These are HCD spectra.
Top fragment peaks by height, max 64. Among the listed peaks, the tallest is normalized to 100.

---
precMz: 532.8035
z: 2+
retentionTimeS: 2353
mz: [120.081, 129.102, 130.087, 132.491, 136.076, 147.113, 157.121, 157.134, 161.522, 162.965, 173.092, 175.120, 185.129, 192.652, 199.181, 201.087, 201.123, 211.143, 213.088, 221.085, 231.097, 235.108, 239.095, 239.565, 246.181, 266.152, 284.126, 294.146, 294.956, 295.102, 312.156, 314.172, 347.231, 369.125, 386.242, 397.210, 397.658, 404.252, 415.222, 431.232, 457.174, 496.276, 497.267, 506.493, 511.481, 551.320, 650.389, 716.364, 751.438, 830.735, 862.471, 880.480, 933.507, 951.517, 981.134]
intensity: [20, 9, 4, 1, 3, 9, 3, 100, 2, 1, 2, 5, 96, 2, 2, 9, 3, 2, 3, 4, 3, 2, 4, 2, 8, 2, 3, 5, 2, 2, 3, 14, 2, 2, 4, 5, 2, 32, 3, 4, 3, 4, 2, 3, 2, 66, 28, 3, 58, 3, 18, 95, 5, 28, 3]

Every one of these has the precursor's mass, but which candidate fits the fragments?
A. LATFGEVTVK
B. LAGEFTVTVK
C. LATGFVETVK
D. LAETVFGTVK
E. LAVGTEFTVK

D. How many b and y ions match? 6 for A, 6 for B, 6 for C, 12 for D and 6 for E.

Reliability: 99%
Explained peaks: 157.134 = a2; 185.129 = b2; 880.480 = y8; 551.320 = y5; 751.438 = y7; 404.252 = y4; 650.389 = y6; 951.517 = y9; 120.081 = F immonium; 862.471 = y8-H2O; 314.172 = b3; 147.113 = y1; 129.102 = y1-H2O; 201.087 = internal AE; 246.181 = y2; 933.507 = y9-H2O; 397.210 = b4-H2O; 496.276 = b5-H2O; 130.087 = y1-NH3; 386.242 = y4-H2O; 213.088 = internal ET-H2O; 415.222 = b4; 201.123 = internal TV; 231.097 = internal ET; 347.231 = y3; 173.092 = internal AE-CO